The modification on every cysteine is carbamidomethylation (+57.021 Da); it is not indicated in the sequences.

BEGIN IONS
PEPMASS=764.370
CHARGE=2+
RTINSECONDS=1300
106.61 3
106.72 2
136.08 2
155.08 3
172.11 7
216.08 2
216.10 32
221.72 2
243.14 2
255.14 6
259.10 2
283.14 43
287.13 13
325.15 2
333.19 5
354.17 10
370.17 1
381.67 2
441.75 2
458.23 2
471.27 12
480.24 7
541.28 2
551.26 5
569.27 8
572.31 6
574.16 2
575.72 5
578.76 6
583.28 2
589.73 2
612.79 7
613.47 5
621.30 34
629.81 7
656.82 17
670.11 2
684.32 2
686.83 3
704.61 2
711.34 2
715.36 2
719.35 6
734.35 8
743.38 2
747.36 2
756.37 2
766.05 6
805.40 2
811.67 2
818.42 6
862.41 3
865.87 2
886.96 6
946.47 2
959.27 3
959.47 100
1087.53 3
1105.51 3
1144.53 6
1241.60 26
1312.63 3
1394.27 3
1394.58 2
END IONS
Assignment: SQAPGQPGASQWGSR[Methyl]
Conf.: firm, 99%
Mods: methylation on R15
Formula: C64H98N22O22
Theoretical neutral mass: 1526.7226 Da
Intensity explained: 72%
Cleavages seen: 9 of 14
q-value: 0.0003
Protein match: DAZ-associated protein 1 (DAZAP1, Q96EP5)
Location: 195-209
Species: Homo sapiens
Observed mass: 1526.725 Da
Residues the ladder does not order: S1-Q2, S10-W12, G13-R15
Peak labels:
333.19: y3
734.35: y6
805.40: y7
862.41: y8
959.47: y9
480.24: y9 2+
1087.53: y10
1144.53: y11
1241.60: y12
621.30: y12 2+
1312.63: y13
656.82: y13 2+
216.10: b2
287.13: b3
569.27: b6
172.11: y1-NH3
612.79: y12-NH3 2+
551.26: b6-H2O
541.28: a6
155.08: internal-PG
283.14: internal-PGQ
354.17: internal-QAPG

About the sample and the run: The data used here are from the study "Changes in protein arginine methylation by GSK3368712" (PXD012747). Organism of origin: Homo sapiens. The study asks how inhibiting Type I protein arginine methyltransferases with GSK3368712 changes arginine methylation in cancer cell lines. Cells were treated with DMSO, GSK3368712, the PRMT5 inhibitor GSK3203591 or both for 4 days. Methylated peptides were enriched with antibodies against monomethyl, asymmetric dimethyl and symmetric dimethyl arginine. Digest: trypsin. Peptide fragmentation: HCD.